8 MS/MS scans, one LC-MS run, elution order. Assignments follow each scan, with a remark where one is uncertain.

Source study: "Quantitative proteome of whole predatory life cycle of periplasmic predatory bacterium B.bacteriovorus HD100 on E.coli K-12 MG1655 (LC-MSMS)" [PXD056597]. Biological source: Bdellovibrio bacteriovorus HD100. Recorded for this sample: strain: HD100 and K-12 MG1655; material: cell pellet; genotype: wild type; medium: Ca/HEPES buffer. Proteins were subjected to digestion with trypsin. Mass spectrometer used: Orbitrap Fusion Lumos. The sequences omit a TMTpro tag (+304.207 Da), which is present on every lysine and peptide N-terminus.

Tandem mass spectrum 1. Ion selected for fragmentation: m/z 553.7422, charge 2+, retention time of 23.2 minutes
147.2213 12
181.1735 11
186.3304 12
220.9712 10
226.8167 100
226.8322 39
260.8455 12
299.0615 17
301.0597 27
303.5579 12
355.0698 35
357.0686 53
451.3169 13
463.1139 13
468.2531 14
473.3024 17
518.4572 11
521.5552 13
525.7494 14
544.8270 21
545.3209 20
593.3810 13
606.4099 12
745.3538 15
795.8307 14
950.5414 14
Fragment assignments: -
Suggested sequence: no peptide assigned

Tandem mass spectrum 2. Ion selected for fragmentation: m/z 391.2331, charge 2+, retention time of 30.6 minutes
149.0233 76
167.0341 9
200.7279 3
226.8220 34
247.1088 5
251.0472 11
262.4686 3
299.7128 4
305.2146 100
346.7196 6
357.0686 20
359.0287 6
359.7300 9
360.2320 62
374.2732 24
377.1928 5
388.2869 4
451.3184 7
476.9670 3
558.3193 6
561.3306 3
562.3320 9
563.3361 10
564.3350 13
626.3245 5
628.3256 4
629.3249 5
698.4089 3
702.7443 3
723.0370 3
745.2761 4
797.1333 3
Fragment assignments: -
Suggested sequence: not identified

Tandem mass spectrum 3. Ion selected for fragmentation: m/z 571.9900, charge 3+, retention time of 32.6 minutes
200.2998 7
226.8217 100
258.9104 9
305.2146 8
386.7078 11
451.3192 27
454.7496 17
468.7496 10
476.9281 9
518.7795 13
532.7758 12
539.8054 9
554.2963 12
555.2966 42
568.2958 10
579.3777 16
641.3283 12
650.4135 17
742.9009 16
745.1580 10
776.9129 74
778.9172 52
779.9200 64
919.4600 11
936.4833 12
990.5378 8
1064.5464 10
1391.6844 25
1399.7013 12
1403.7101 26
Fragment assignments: 305.2146 intact tag; 451.3192 y1; 468.7496 b5^2; 532.7758 b6^2; 568.2958 b7^2; 579.3777 y2; 650.4135 y3; 919.4600 b5-NH3; 936.4833 b5; 1064.5464 b6
Suggested sequence: RMNTEQAQK 0.85

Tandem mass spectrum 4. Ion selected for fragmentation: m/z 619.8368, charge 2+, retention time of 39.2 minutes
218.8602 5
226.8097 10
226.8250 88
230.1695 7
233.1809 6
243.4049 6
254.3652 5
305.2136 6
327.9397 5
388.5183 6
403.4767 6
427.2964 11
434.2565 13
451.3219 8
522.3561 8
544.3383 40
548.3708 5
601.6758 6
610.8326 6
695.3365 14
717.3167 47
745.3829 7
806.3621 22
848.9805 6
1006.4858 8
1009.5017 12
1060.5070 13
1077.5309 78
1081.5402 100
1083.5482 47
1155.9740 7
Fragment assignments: -
Suggested sequence: unassigned

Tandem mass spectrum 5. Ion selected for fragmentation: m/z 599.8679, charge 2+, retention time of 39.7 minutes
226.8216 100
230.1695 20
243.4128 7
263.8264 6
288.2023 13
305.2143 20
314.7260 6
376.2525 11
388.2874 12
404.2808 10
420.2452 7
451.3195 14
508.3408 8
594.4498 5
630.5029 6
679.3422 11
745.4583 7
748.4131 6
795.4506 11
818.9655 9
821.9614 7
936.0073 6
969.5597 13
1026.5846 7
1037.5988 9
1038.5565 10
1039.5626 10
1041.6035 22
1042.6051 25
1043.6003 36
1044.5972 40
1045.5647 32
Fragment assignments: -
Suggested sequence: no reliable match

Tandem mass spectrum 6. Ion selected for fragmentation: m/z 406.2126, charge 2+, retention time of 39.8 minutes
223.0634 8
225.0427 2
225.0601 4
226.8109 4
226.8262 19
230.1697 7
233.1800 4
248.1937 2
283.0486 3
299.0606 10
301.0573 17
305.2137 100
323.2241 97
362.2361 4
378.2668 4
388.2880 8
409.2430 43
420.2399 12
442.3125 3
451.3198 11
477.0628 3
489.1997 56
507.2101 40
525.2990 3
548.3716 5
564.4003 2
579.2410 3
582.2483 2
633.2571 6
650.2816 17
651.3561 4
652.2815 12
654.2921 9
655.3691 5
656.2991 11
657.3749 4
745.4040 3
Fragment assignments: -
Suggested sequence: not identified

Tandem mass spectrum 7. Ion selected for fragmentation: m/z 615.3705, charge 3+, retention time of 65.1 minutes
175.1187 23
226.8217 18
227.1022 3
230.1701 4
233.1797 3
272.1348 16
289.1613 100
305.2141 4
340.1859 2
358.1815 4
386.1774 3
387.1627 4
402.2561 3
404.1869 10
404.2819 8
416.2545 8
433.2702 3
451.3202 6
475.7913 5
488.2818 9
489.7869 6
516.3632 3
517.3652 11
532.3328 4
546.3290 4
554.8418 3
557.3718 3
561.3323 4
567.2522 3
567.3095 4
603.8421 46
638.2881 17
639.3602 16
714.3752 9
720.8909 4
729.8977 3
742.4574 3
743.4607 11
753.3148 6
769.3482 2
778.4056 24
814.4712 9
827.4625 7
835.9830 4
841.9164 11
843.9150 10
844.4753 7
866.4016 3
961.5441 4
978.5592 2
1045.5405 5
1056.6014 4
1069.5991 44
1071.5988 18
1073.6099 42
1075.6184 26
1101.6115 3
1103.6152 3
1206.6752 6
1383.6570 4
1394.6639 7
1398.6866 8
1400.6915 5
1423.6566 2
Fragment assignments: -
Suggested sequence: not identified

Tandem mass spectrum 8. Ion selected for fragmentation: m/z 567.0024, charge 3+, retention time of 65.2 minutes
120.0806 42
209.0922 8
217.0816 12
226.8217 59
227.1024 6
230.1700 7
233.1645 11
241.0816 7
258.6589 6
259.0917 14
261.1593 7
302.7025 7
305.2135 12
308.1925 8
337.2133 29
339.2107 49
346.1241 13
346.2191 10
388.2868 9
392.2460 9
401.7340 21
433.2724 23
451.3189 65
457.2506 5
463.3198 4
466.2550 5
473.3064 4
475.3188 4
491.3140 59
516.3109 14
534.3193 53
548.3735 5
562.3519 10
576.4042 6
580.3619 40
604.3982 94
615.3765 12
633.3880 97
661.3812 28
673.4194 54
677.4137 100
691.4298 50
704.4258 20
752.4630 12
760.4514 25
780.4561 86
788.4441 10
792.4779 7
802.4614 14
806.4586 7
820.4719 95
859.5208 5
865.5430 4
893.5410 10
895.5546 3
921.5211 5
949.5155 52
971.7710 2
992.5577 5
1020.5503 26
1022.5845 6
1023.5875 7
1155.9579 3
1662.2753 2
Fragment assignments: 120.0806 imm. F; 209.0922 int. EP-H2O; 227.1024 int. EP; 233.1645 int. FI-CO; 261.1593 int. FI; 305.2135 intact tag; 339.2107 y3^2; 433.2724 b1; 451.3189 y1; 516.3109 b2-H2O; 534.3193 b2; 562.3519 y2-H2O; 580.3619 y2; 615.3765 b3-H2O; 633.3880 b3; 677.4137 y3; 752.4630 a4; 780.4561 b4; 788.4441 y4-H2O; 806.4586 y4; 865.5430 a5; 893.5410 b5; 1022.5845 b6; 1023.5875 b6 isotope
Suggested sequence: QTVFIEPEK 0.99